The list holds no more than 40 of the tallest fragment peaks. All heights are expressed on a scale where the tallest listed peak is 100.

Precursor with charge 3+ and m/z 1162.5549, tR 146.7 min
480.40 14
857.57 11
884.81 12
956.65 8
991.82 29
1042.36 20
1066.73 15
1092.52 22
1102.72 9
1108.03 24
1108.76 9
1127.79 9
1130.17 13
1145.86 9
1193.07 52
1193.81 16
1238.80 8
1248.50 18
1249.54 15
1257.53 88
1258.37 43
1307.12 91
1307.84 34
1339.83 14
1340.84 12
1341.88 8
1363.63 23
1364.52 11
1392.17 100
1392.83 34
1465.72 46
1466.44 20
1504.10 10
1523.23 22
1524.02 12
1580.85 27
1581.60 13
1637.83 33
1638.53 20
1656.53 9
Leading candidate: VLNDDFGLVEGLMTTIH(cam)AYTGDQNTQDAPHR
Probability: 30%
Next best: nothing close
Observed mass: 3484.643 Da
Ion assignments: [(480.40, "y4"), (857.57, "b8-NH3"), (884.81, "y15 2+"), (956.65, "b9-NH3"), (991.82, "y17 2+"), (1042.36, "y18 2+"), (1066.73, "y9"), (1102.72, "b10"), (1238.80, "y11"), (1257.53, "y22 2+"), (1339.83, "y12"), (1340.84, "y12 M+1"), (1363.63, "y24 2+"), (1504.10, "b27 2+"), (1656.53, "b30 2+")]

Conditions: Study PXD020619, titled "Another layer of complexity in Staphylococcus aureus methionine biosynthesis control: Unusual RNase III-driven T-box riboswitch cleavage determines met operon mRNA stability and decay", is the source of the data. Taxonomy: Staphylococcus aureus subsp. aureus str. Newman. Conditions of this sample: strain: Newman; material: cells; medium: chemically defined medium without methionine; treatment: methionine addition after methionine deprivation; dose: 10 mM methionine; time: 60 min after methionine addition; method: Orbitrap Elite, label-free. Digestion enzyme: trypsin. The data were collected using CID fragmentation. Low-resolution MS/MS; allow 0.5 m/z on fragment masses.